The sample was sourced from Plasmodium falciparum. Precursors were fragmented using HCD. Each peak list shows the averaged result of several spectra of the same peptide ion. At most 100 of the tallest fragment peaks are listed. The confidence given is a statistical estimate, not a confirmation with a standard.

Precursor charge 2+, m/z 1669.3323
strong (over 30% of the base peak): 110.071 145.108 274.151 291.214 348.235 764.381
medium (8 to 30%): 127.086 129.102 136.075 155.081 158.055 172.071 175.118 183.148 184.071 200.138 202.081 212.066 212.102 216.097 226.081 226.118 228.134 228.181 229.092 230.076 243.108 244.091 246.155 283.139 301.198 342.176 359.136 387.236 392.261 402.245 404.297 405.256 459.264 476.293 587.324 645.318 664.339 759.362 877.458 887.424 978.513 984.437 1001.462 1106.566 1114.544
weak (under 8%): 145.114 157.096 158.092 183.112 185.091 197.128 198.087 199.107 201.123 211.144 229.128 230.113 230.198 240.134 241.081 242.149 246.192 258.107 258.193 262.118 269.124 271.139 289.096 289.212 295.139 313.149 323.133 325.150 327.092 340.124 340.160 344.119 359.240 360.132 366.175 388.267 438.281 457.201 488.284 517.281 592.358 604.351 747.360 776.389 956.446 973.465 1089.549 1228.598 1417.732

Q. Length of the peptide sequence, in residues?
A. The peptide is 26 residues long.

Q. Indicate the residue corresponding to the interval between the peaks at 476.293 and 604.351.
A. The spacing comes out at 128.058. That corresponds to glutamine (Q), residue mass 128.059.

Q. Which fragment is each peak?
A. 291.214 = y1+; 348.235 = y2+; 476.293 = y3+; 604.351 = y4+; 764.381 = y5+; 877.458 = y6+; 978.513 = y7+; 1106.566 = y8+; 274.151 = b1+; 387.236 = b2+; 645.318 = b4+; 759.362 = b5+; 887.424 = b6+; 1001.462 = b7+; 1114.544 = b8+; 1228.598 = b9+; 459.264 = y3-NH3+; 587.324 = y4-NH3+; 747.360 = y5-NH3+; 1089.549 = y8-NH3+; 984.437 = b7-NH3+; 246.155 = a1+; 359.240 = a2+; 488.284 = a3+; 973.465 = a7+; 342.176 = int NIN; 344.119 = int DNN; 457.201 = int LDNN; 145.108 = cleaved tag

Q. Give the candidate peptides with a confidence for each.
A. (+144.10)-EIEENQNINFSSILDNNIQTIC(+57.02)QQGK(+144.10) 99%